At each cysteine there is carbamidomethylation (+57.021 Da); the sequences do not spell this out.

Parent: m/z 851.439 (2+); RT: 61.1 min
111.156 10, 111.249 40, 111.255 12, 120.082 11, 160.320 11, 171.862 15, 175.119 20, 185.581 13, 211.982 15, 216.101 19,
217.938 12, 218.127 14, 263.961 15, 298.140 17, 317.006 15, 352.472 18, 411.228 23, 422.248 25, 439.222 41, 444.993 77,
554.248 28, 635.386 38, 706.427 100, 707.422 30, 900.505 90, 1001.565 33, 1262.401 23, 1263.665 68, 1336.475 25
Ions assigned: 706.427: y6 | 900.505: y8 | 1263.665: y11 | 439.222: b4 | 635.386: y5 | 1001.565: y9 | 554.248: b5 | 422.248: y7(2+) | 411.228: a4 | 175.119: y1 | 298.140: a3 | 120.082: imm(F)
Best hit: (-17.03)-QDVIDFTGHALALYR (confidence 0.99)
Molecular formula: C78H116N20O23 | Share of listed intensity explained: 58%

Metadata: The sample under study is from Homo sapiens. Spectra were acquired by HCD fragmentation.